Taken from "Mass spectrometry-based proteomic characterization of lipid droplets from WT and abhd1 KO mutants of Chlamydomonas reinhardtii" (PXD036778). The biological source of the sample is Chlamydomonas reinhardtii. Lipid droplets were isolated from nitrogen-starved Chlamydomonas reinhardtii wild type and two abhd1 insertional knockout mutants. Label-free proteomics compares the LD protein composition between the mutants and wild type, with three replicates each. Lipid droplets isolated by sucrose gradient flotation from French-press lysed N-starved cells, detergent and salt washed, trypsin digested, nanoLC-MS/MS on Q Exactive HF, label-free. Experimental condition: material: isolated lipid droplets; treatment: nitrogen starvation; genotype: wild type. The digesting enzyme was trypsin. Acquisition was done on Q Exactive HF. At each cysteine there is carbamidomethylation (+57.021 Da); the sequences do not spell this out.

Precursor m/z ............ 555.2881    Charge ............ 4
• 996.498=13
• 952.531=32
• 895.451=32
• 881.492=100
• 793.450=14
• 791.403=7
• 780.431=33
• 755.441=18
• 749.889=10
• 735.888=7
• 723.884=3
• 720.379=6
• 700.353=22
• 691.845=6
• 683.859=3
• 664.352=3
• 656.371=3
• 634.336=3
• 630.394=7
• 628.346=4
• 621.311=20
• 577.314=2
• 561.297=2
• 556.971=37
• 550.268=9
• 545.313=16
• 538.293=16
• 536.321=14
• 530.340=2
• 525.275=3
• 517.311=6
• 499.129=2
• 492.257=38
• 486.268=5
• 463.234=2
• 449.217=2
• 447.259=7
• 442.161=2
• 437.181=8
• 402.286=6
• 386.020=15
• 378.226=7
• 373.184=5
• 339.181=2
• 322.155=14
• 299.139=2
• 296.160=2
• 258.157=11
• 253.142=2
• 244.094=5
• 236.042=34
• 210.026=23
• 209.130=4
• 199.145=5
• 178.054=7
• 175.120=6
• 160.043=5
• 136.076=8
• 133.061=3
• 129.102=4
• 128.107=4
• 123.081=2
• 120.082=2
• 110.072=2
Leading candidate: DQLTHLKDRYEVVALDM(ox)R
Reliability: 0.99
Next best: -
Modifications: oxidation on M17
Chemical formula: C95H156N28O31S
Monoisotopic mass: 2217.1212 Da
Mass error: +0.9 ppm
Matched intensity: 28%
Cleavages seen: 10 of 17
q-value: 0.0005
From protein: AB hydrolase-1 domain-containing protein (CHLRE_12g540550v5, A0A2K3D6X9)
Organism: Chlamydomonas reinhardtii
Annotated peaks:
• 996.498=13 [unassigned]
• 952.531=32 [unassigned]
• 895.451=32 [unassigned]
• 881.492=100 [unassigned]
• 793.450=14 [unassigned]
• 791.403=7 [unassigned]
• 780.431=33 [unassigned]
• 755.441=18 [y7-64]
• 749.889=10 [b12(2+)]
• 735.888=7 [unassigned]
• 723.884=3 [unassigned]
• 720.379=6 [y6]
• 700.353=22 [b11(2+)]
• 691.845=6 [y11(2+)]
• 683.859=3 [unassigned]
• 664.352=3 [unassigned]
• 656.371=3 [y6-64]
• 634.336=3 [y10(2+)]
• 630.394=7 [unassigned]
• 628.346=4 [unassigned]
• 621.311=20 [y5]
• 577.314=2 [unassigned]
• 561.297=2 [unassigned]
• 556.971=37 [b14(3+)]
• 550.268=9 [y4]
• 545.313=16 [unassigned]
• 538.293=16 [unassigned]
• 536.321=14 [unassigned]
• 530.340=2 [unassigned]
• 525.275=3 [unassigned]
• 517.311=6 [unassigned]
• 499.129=2 [unassigned]
• 492.257=38 [unassigned]
• 486.268=5 [y4-64]
• 463.234=2 [unassigned]
• 449.217=2 [int(RYE)]
• 447.259=7 [unassigned]
• 442.161=2 [unassigned]
• 437.181=8 [y3]
• 402.286=6 [unassigned]
• 386.020=15 [unassigned]
• 378.226=7 [unassigned]
• 373.184=5 [y3-64]
• 339.181=2 [unassigned]
• 322.155=14 [y2]
• 299.139=2 [unassigned]
• 296.160=2 [unassigned]
• 258.157=11 [y2-64]
• 253.142=2 [unassigned]
• 244.094=5 [b2]
• 236.042=34 [unassigned]
• 210.026=23 [unassigned]
• 209.130=4 [unassigned]
• 199.145=5 [unassigned]
• 178.054=7 [unassigned]
• 175.120=6 [y1]
• 160.043=5 [unassigned]
• 136.076=8 [immonium Y]
• 133.061=3 [unassigned]
• 129.102=4 [unassigned]
• 128.107=4 [unassigned]
• 123.081=2 [unassigned]
• 120.082=2 [unassigned]
• 110.072=2 [immonium H]